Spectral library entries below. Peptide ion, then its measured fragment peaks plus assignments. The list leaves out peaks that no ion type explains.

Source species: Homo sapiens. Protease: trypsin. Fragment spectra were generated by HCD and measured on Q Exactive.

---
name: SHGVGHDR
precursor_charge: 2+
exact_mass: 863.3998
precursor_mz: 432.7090
peaks:
  72.082: 2.7  # immonium V
  110.072: 50.5  # immonium H
  112.088: 6.1  # immonium R-NH3
  167.094: 12.1  # int(HG-CO)
  175.120: 42.7  # y1
  195.089: 15.8  # int(HG)
  197.104: 27.5  # a2
  207.089: 6.8  # b2-H2O
  225.099: 100.0  # b2
  282.121: 21.2  # b3
  290.147: 3.5  # y2
  320.662: 4.2  # y6++
  389.193: 12.5  # y7++
  484.230: 15.5  # y4
  583.297: 10.8  # y5
  623.290: 3.4  # y6-NH3
  640.319: 57.2  # y6
Match confidence: 99%